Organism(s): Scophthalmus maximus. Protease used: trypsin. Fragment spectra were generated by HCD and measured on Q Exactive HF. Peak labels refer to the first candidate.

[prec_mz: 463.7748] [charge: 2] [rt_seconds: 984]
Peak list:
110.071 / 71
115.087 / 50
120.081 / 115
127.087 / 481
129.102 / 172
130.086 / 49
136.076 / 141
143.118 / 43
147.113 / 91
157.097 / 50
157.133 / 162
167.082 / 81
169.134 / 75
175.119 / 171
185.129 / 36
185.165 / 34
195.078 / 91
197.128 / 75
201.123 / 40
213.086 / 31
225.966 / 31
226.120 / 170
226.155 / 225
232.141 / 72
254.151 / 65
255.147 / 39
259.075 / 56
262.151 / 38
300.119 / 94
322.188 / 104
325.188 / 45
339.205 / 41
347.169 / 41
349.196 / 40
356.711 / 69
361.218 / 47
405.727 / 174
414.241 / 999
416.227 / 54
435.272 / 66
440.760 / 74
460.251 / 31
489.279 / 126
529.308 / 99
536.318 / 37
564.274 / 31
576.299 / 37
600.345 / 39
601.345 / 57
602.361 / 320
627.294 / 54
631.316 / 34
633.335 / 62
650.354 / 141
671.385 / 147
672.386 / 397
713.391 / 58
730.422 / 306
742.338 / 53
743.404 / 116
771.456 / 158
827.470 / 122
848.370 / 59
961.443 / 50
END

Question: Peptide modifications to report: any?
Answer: No reportable modification.

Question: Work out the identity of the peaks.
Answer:
* 175.119 = y1
* 262.151 = y2
* 361.218 = y3
* 489.279 = y4
* 602.361 = y5
* 730.422 = y6
* 827.470 = y7
* 414.241 = y7(2+)
* 197.128 = b2
* 325.188 = b3
* 713.391 = y6-NH3
* 356.711 = y6-H2O(2+)
* 405.727 = y7-NH3(2+)
* 169.134 = a2
* 339.205 = int(PQL)

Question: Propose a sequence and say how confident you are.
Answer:
  VPQLQVSR (prob. 99%)

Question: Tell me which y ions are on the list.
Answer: y1, y2, y3, y4, y5, y6 and y7.

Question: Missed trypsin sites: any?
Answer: Zero.

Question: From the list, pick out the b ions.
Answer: b2 and b3.

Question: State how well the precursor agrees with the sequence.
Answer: m/z (calc) = 463.7745; error = +0.6 ppm.